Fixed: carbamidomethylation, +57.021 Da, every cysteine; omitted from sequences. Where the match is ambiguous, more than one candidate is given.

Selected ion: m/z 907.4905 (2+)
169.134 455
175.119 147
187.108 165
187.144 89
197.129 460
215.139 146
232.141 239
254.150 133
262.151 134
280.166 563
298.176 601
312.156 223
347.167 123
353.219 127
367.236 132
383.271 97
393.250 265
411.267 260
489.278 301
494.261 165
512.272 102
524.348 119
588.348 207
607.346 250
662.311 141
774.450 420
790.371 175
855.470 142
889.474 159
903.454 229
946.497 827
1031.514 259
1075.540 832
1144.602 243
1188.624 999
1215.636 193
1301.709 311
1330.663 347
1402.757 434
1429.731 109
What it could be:
* IGLTVDALQIQSIDDGR, probability 99%
Modifications: none; Precursor error: +4.6 ppm; Share of listed intensity explained: 21%; Source protein: Membrane protein (Partial) putative signaling pathway G-protein coupled receptor protein (FRAAL0521, Q0RTA5); Location: 144-160; Species: Frankia alni; Observed mass: 1812.966 Da
Peaks accounted for: 1330.663 (y12) | 1031.514 (y9) | 1144.602 (y10) | 232.141 (y2) | 903.454 (y8) | 1215.636 (y11) | 790.371 (y7) | 175.119 (y1) | 662.311 (y6) | 367.236 (b4-18) | 347.167 (y3) | 1429.731 (y13)
Looks chimeric with: DVPVTIIEGDSVVGGISR, charge 2, m/z 906.99; its peaks: 262.151 (y2) | 312.156 (b3) | 489.278 (y5) | 512.272 (b5) | 588.348 (y6) | 774.450 (y8) | 889.474 (y9) | 946.497 (y10) | 1075.540 (y11) | 1188.624 (y12) | 1301.709 (y13) | 1402.757 (y14)

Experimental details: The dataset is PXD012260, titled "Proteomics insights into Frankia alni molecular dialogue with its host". The sample is from Frankia alni ACN14a. Recorded for this sample: strain: ACN14a. Proteins were digested with trypsin. Data were collected on Q Exactive.